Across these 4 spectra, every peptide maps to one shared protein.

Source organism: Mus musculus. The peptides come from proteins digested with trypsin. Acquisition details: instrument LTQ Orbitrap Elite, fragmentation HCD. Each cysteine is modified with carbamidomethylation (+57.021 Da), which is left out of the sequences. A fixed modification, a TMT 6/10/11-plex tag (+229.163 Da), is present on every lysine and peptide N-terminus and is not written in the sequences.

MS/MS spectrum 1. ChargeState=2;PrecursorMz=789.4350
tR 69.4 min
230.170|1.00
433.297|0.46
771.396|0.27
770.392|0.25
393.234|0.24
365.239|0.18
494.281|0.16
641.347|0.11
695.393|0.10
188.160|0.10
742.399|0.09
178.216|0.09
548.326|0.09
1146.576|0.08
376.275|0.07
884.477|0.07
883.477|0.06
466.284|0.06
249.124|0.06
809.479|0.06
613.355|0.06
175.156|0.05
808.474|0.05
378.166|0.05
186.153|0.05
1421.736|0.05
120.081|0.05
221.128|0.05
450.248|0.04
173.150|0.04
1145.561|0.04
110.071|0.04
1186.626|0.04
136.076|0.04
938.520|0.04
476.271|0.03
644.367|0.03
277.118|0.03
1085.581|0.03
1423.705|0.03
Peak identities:
mz,ion
376.275,y1
433.297,y2
548.326,y3
695.393,y4
808.474,y5
393.234,b1
494.281,b2
641.347,b3
770.392,b4
883.477,b5
1145.561,b7
476.271,b2-H2O
365.239,a1
466.284,a2
613.355,a3
742.399,a4
221.128,int. TF-CO
249.124,int. TF
277.118,int. FE
378.166,int. TFE
120.081,immonium F
136.076,immonium Y
230.170,cleaved tag
884.477,b5 iso1
Assignment: YTFEIFDGK
Confidence: 0.99
Not ruled out: nothing close

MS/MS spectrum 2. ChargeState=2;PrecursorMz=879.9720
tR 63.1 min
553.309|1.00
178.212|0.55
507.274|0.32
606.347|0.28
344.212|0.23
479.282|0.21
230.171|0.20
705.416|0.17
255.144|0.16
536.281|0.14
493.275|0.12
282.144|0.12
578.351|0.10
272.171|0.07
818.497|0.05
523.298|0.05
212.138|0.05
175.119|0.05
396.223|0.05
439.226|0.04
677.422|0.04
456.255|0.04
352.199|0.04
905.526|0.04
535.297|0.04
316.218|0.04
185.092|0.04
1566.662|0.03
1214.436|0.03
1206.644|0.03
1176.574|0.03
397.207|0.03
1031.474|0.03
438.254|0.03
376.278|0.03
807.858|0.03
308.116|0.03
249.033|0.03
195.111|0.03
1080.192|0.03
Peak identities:
mz,ion
175.119,y1
272.171,y2
456.255,y4
553.309,y5
344.212,b1
507.274,b2
606.347,b3
705.416,b4
818.497,b5
905.526,b6
1206.644,b8
255.144,y2-NH3
439.226,y4-NH3
535.297,y5-H2O
536.281,y5-NH3
316.218,a1
479.282,a2
578.351,a3
677.422,a4
185.092,int. PS
195.111,int. PP
282.144,int. PPS
230.171,cleaved tag
Assignment: NYVVLSWDPPSPR
Confidence: 0.99
Not ruled out: nothing close

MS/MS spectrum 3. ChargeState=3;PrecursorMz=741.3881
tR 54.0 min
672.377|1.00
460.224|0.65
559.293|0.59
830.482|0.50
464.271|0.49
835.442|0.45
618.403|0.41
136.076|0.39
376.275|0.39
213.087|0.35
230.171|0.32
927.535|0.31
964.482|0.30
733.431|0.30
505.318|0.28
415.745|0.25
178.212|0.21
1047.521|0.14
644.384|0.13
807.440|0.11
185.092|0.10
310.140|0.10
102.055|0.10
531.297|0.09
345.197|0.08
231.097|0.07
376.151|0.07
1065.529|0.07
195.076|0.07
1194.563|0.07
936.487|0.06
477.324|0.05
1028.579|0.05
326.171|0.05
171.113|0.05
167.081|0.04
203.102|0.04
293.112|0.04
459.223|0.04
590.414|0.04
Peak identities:
mz,ion
376.275,y1
505.318,y2
618.403,y3
733.431,y4
830.482,y5
415.745,y5 2+
927.535,y6
464.271,y6 2+
1028.579,y7
345.197,b1
460.224,b2
559.293,b3
672.377,b4
835.442,b5
964.482,b6
1065.529,b7
1194.563,b8
1047.521,b7-H2O
531.297,a3
644.384,a4
807.440,a5
936.487,a6
185.092,int. PD-CO
203.102,int. ET-CO
213.087,int. PD
231.097,int. ET
293.112,int. YE
310.140,int. PPD
326.171,int. PDL
102.055,immonium E
136.076,immonium Y
230.171,cleaved tag
Assignment: DDVLYETETPPDLEK
Confidence: 0.99
Not ruled out: nothing close

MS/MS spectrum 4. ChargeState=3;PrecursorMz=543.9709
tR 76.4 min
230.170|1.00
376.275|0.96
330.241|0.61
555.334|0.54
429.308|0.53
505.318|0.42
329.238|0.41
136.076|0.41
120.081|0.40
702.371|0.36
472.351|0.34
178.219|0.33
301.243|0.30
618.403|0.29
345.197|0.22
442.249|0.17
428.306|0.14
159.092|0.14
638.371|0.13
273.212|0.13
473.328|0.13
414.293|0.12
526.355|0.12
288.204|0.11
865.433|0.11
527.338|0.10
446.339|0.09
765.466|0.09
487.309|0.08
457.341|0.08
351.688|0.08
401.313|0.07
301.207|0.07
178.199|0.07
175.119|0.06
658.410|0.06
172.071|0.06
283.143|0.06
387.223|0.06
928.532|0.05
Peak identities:
mz,ion
376.275,y1
505.318,y2
618.403,y3
765.466,y4
928.532,y5
345.197,b1
442.249,b2
555.334,b3
702.371,b4
865.433,b5
487.309,y2-H2O
638.371,b4-CH4SO
527.338,a3
120.081,immonium F
136.076,immonium Y
230.170,cleaved tag
Assignment: DPLM[+15.9949]YFIEK
Confidence: 0.99
Not ruled out: nothing close

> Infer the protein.
Myomesin 2 (Myom2, Q14BI5).

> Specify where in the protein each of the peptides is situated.
NYVVLSWDPPSPR (525-537), DPLMYFIEK (540-548), DDVLYETETPPDLEK (1166-1180), YTFEIFDGK (1301-1309).

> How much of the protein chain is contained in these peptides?
3% coverage, from 46 of 1463 residues.